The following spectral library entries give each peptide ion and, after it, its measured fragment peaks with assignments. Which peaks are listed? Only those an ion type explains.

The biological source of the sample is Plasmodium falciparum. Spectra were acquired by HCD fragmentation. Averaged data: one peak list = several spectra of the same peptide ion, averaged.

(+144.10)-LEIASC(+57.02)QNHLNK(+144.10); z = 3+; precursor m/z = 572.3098
145.109	37	intact tag
258.193	11	b1+
291.215	100	y1+
387.236	19	b2+
388.231	31	y2-NH3+
405.257	54	y2+
472.326	12	a3+
500.320	24	b3+
518.342	70	y3+
566.302	15	precursor-H2O+++
566.635	67	precursor-NH3+++
599.294	17	b9++
608.303	58	y9++
640.381	11	b5-H2O+
655.399	16	y4+
Reliability: confident

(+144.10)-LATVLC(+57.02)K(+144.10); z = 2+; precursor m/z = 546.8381
145.108	100	intact tag
201.122	6	int(TV)
230.197	20	a1+
258.192	25	b1+
273.203	6	y1-H2O+
291.214	93	y1+
329.229	10	b2+
385.242	5	int(ATVL)
412.266	35	b3-H2O+
430.276	19	b3+
451.244	89	y2+
501.351	8	a4+
511.334	13	b4-H2O+
529.345	12	b4+
564.327	59	y3+
663.395	18	y4+
764.442	18	y5+
835.480	26	y6+
Reliability: confident

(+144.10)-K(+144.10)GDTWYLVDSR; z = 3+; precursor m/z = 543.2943
136.076	36	immonium Y
145.109	37	intact tag
158.092	24	y1-NH3+
175.119	27	y1+
262.151	100	y2+
295.181	84	b3++
438.745	25	b5++
476.247	34	y4+
520.277	26	b6++
520.774	31	b6++ 13C
589.327	84	y5+
672.395	41	b4-H2O+
752.393	57	y6+
Reliability: confident

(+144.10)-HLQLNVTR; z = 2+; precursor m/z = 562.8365
110.071	8	immonium H
145.109	10	intact tag
175.119	7	y1+
395.252	5	b2+
472.252	7	y4-NH3+
489.278	16	y4+
523.310	18	b3+
553.829	5	precursor-H2O++
554.326	10	precursor-NH3++
602.364	29	y5+
636.396	8	b4+
713.396	10	y6-NH3+
730.421	56	y6+
750.438	10	b5+
843.505	100	y7+
Reliability: confident

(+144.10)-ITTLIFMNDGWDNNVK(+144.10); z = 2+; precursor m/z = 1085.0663
145.109	62	intact tag
159.093	10	immonium W
215.140	9	int(TL)
229.094	14	int(NN)
230.079	13	int(ND)
230.199	14	a1+
258.194	25	b1+
291.216	100	y1+
359.243	14	b2+
390.286	29	y2+
442.281	76	b3-H2O+
460.292	56	b3+
504.329	17	y3+
545.381	20	a4+
555.366	44	b4-H2O+
573.377	46	b4+
601.347	10	y4-NH3+
618.373	33	y4+
686.464	21	b5+
733.402	13	y5+
976.504	17	y7+
Reliability: confident